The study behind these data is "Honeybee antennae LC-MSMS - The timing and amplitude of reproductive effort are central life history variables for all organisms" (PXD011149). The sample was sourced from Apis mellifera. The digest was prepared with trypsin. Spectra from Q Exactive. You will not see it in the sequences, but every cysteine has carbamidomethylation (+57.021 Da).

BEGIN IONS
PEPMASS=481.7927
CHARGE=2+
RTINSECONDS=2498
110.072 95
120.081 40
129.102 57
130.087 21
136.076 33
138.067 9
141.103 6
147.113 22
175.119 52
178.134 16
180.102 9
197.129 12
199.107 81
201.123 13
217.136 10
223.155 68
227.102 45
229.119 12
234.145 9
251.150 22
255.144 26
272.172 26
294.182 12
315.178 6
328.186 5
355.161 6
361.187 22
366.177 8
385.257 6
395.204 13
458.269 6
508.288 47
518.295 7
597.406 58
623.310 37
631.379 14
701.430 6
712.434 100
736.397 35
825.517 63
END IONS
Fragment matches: 175.119 (y1); 272.172 (y2); 385.257 (y3); 597.406 (y5); 712.434 (y6); 825.517 (y7); 251.150 (b2); 366.177 (b3); 255.144 (y2-NH3); 223.155 (a2); 201.123 (ID-CO internal); 229.119 (ID internal); 328.186 (DLV internal); 110.072 (immonium H)
Top hit: HIDLVIPR
How sure: secure, 99%
Theoretical neutral mass: 961.5709 Da | Error: -0.1 ppm | Organism: Apis mellifera